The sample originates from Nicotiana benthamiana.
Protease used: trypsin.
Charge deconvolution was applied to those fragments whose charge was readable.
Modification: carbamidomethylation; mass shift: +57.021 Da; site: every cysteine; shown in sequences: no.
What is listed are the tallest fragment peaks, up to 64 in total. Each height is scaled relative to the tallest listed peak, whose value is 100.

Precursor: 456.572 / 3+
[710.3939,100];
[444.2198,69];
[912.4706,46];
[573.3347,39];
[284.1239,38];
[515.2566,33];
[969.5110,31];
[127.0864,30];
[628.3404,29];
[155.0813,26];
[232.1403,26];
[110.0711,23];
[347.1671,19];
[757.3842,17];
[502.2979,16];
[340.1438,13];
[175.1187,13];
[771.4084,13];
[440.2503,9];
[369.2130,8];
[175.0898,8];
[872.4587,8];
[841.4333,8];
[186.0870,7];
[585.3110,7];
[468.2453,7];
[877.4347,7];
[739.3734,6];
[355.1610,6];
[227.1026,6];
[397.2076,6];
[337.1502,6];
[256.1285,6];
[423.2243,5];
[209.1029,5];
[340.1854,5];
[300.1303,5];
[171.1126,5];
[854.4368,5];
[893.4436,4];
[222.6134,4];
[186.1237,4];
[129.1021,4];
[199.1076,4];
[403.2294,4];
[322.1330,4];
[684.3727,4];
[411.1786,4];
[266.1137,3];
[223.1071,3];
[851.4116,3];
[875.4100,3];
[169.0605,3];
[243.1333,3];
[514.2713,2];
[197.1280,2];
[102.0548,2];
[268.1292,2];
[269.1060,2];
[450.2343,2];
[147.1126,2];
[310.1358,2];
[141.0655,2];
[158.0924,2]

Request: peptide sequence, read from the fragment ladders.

The precursor ion at m/z 456.572 carries charge 3+, so its neutral mass is 1366.694 Da.

Take water plus a proton (19.018) as the start and read the y series from the C-terminus:
y1 175.1187: +156.1009 = R
y ion 514.2713: +339.1526 = a gap that this step does not resolve
y ion 585.3110: +71.0397 = A
y ion 684.3727: +99.0617 = V
y ion 771.4084: +87.0357 = S
y ion 872.4587: +101.0503 = T
y ion 969.5110: +97.0523 = P
Beyond the last y ion, up to the whole peptide (MH+): 398.19 = a gap that this step does not resolve

b-ion ladder, read starting at the N-terminus, from a single proton (1.007):
b2 186.0870: +185.0797 = maybe A + N, or G + Q; order not shown
b3 300.1303: +114.0433 = N
b ion 854.4368: +554.3065 = a gap that this step does not resolve

Across the two ladders, b 300.1303 to the complement of y 969.5110: 99.07 = V

These steps get as far as [185.0797]NVPTSVA[339.1526]R, leaving the gaps open.

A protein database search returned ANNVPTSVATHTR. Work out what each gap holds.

AN weighs 185.080, for the gap of 185.0797.
THT weighs 339.154, for the gap of 339.1526.
Total: 1366.695 Da calculated, 1366.694 Da from the precursor.

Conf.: 99%
Peak identities: 110.07 H immonium, 158.09 a2, 169.06 b2-NH3, 175.12 y1, 186.09 b2, 300.13 b3, 514.27 y4, 585.31 y5, 684.37 y6, 771.41 y7, 854.44 b9, 872.46 y8, 969.51 y9